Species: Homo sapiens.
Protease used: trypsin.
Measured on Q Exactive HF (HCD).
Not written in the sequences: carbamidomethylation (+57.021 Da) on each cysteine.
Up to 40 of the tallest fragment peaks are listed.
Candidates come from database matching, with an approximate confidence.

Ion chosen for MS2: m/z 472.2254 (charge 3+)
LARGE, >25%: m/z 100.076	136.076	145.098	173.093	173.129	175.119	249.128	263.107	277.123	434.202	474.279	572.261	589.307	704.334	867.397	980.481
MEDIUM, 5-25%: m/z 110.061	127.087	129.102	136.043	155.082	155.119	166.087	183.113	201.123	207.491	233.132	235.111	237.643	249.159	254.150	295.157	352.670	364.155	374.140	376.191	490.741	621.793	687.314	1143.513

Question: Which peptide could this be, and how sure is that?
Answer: ATVM(diox)LYDDGNKR
Confidence: very likely
Other possibilities: n/a

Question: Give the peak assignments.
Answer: 249.13 -> M(diox)L-CO internal | 867.40 -> y7 | 704.33 -> y6 | 173.13 -> TV-CO internal | 263.11 -> VM(diox) internal | 145.10 -> a2 | 589.31 -> y5 | 474.28 -> y4 | 136.08 -> Y immonium | 175.12 -> y1 | 572.26 -> y9^2 | 277.12 -> M(diox)L internal | 173.09 -> b2 | 434.20 -> y7^2 | 980.48 -> y8 | 1143.51 -> y9 | 183.11 -> TV-H2O internal | 490.74 -> y8^2 | 235.11 -> VM(diox)-CO internal | 155.08 -> b2-H2O | 376.19 -> VM(diox)L internal | 254.15 -> b3-H2O | 364.16 -> TVM(diox) internal | 201.12 -> TV internal | 295.16 -> y5^2 | 237.64 -> y4^2 | 621.79 -> y10^2 | 352.67 -> y6^2